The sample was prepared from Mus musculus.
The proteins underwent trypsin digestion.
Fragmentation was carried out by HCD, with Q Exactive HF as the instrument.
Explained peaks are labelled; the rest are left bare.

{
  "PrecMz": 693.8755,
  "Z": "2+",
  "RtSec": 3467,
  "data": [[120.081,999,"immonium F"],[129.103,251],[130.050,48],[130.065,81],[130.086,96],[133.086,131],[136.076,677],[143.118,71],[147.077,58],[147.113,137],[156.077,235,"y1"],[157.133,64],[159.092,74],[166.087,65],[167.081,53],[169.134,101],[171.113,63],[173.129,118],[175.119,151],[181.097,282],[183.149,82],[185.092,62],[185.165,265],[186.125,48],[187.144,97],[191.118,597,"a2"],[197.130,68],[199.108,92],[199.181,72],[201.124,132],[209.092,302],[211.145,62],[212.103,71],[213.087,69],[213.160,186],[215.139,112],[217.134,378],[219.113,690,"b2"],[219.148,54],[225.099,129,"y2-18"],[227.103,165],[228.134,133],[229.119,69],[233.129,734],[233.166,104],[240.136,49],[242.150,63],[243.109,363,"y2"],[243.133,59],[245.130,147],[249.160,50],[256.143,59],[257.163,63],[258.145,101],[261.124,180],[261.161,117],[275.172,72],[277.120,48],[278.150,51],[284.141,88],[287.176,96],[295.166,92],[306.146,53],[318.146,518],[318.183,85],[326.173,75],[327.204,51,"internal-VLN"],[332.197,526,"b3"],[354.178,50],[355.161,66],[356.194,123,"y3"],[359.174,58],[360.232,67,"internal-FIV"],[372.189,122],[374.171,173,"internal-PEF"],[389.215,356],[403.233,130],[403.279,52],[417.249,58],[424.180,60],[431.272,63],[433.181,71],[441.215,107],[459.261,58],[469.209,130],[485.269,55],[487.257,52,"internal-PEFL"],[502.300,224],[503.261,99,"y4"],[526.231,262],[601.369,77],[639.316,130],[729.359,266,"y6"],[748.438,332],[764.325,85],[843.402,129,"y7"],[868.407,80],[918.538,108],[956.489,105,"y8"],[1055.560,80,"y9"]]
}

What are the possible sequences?
AFIVLNPEFLSH - 0.99

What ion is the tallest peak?
At m/z 120.081 the ion is immonium F, which denotes the immonium ion of phenylalanine.

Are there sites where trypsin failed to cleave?
No missed cleavages.

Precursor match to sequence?
The mass error is +1.5 ppm, as the calculated m/z is 693.8744.

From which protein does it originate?
Acyl-coenzyme A synthetase ACSM1, mitochondrial (Acsm1, Q91VA0), residues 509 to 520.